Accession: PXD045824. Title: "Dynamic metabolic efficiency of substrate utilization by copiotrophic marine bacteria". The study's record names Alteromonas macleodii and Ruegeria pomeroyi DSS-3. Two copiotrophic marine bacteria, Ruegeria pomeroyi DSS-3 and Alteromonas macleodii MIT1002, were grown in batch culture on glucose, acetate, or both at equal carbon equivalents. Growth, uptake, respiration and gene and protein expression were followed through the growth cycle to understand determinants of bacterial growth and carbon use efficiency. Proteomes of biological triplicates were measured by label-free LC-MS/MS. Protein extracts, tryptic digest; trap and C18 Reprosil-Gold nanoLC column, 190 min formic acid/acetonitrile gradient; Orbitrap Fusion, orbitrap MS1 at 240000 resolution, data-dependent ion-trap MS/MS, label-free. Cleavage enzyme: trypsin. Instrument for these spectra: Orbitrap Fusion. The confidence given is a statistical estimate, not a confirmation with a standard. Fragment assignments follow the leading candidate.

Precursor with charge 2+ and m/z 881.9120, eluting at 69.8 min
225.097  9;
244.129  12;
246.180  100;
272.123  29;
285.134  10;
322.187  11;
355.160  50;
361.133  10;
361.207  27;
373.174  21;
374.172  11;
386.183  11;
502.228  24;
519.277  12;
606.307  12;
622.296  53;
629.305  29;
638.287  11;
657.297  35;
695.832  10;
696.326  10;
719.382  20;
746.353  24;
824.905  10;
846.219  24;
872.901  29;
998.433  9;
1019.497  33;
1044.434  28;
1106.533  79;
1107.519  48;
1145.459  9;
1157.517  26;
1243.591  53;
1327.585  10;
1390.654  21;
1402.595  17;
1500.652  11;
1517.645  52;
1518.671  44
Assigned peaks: [(225.097, "int HS"), (244.129, "a3"), (246.180, "y2"), (272.123, "b3"), (285.134, "int FH"), (355.160, "b4-H2O"), (361.133, "int SSAD"), (361.207, "y3"), (373.174, "b4"), (386.183, "int TFH"), (502.228, "b5-H2O"), (519.277, "y5"), (606.307, "y6"), (622.296, "y12++"), (629.305, "a6"), (657.297, "b6"), (695.832, "y13++"), (746.353, "y14++"), (872.901, "parent-H2O++"), (1019.497, "y10"), (1044.434, "b10"), (1106.533, "y11"), (1157.517, "b11"), (1243.591, "y12"), (1390.654, "y13"), (1517.645, "b15")]
Candidate peptides:
1) DGVTFHSGNELSSADVK, almost certain
Mods: none; Elemental formula: C74H115N21O29; Calculated monoisotopic mass: 1761.8170 Da; Precursor error: -4.3 ppm; Explained intensity: 76%; Cleavages seen: 10 of 16; From protein: Oligopeptide/dipeptide ABC transporter, periplasmic substrate-binding protein (SPO3774, Q5LLZ1); Protein positions: 91-107; Precursor neutral mass: 1761.809 Da; Residues the ladder does not order: D1-V3, G8-E10, S13-A14, V16-K17